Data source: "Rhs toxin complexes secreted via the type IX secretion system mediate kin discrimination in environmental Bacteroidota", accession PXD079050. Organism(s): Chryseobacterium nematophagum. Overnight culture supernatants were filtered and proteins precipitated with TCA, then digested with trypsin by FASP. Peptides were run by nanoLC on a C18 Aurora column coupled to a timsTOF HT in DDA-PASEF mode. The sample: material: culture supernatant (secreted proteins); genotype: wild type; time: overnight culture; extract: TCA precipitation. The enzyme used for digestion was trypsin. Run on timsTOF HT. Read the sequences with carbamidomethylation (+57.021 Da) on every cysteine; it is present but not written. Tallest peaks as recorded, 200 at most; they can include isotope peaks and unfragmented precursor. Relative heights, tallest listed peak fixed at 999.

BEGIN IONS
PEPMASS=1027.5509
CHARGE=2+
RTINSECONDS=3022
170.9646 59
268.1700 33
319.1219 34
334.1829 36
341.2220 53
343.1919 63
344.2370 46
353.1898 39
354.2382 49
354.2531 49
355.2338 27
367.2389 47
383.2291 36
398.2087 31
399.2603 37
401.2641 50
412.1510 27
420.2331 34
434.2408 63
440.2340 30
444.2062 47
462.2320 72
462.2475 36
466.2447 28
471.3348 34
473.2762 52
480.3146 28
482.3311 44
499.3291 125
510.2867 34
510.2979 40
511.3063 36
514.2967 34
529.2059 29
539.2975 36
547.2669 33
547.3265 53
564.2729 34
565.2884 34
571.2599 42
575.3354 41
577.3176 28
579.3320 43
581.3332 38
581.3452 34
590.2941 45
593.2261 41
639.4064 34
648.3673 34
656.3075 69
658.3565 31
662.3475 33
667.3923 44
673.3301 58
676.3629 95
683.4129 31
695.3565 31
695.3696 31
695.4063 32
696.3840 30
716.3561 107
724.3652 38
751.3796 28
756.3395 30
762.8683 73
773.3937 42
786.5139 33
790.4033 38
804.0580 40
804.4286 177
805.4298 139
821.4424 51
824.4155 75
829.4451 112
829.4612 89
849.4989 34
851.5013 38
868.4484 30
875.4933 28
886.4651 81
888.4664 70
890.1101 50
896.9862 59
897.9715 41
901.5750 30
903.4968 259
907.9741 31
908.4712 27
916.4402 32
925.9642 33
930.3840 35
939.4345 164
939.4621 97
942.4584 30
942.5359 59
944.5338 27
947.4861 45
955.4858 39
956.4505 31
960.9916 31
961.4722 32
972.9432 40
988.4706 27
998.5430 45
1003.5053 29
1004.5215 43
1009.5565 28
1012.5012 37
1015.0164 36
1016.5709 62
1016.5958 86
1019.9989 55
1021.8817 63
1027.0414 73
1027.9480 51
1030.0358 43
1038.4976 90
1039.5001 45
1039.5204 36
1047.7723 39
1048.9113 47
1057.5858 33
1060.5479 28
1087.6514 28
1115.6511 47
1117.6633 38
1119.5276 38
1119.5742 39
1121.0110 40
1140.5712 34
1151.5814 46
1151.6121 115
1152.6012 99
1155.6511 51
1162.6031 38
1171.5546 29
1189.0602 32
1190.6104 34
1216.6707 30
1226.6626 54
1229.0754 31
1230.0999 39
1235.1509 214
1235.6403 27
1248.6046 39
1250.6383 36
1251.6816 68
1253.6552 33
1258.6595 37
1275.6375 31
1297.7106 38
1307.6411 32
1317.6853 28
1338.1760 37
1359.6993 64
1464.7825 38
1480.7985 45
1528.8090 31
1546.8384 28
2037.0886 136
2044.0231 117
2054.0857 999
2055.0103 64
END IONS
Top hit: IQGYITQVLVDEGQYVTK 0.99
Cleavages seen: 9 of 17
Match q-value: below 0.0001
Observed mass: 2053.087 Da
Annotated peaks:
m/z 434.2408: a4
m/z 462.2320: b4
m/z 510.2979: y4
m/z 648.3673: a6
m/z 658.3565: b6-H2O
m/z 676.3629: b6
m/z 695.3696: y6
m/z 804.4286: b7
m/z 805.4298: b7 M+1
m/z 824.4155: y7
m/z 875.4933: a8
m/z 886.4651: b8-NH3
m/z 897.9715: y16-H2O(2+)
m/z 903.4968: b8
m/z 939.4345: y8
m/z 998.5430: b9-H2O
m/z 1016.5709: b9
m/z 1038.4976: y9
m/z 1039.5001: y9 M+1
m/z 1087.6514: a10
m/z 1115.6511: b10
m/z 1151.5814: y10
m/z 1250.6383: y11
m/z 1359.6993: b12